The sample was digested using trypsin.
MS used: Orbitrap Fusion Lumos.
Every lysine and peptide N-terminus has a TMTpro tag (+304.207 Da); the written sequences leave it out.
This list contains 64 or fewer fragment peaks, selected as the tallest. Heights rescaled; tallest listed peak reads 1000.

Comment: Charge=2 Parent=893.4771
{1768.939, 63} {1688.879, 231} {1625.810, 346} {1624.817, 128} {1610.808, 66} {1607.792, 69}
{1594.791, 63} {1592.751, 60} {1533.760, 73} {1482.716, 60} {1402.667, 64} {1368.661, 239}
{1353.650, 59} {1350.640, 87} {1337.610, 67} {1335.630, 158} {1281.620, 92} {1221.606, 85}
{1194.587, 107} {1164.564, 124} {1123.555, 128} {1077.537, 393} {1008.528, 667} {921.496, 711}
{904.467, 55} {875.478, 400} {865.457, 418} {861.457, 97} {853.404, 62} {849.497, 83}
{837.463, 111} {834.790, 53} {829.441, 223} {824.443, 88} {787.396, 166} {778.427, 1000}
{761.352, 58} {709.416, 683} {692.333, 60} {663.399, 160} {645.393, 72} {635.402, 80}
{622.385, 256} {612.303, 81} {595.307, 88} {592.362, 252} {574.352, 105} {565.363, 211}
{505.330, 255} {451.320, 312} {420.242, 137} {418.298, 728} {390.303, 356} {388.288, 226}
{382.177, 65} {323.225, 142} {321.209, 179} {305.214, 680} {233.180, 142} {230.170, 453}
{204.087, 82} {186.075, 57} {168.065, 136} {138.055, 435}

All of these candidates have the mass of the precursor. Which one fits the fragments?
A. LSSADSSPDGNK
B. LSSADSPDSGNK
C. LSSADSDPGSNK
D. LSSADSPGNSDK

The answer is LSSADSPDSGNK, option B. Matched b and y ions stand at 18 for A, 20 for B, 18 for C and 15 for D.

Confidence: 99%
Assigned peaks:
m/z 305.214: intact tag
m/z 390.303: a1
m/z 418.298: b1
m/z 451.320: y1
m/z 505.330: b2
m/z 565.363: y2
m/z 574.352: b3-H2O
m/z 592.362: b3
m/z 622.385: y3
m/z 635.402: a4
m/z 645.393: b4-H2O
m/z 663.399: b4
m/z 709.416: y4
m/z 778.427: b5
m/z 824.443: y5
m/z 837.463: a6
m/z 865.457: b6
m/z 904.467: y6-NH3
m/z 921.496: y6
m/z 1008.528: y7
m/z 1077.537: b8
m/z 1123.555: y8
m/z 1164.564: b9
m/z 1194.587: y9
m/z 1281.620: y10
m/z 1335.630: b11
m/z 1350.640: y11-H2O
m/z 1368.661: y11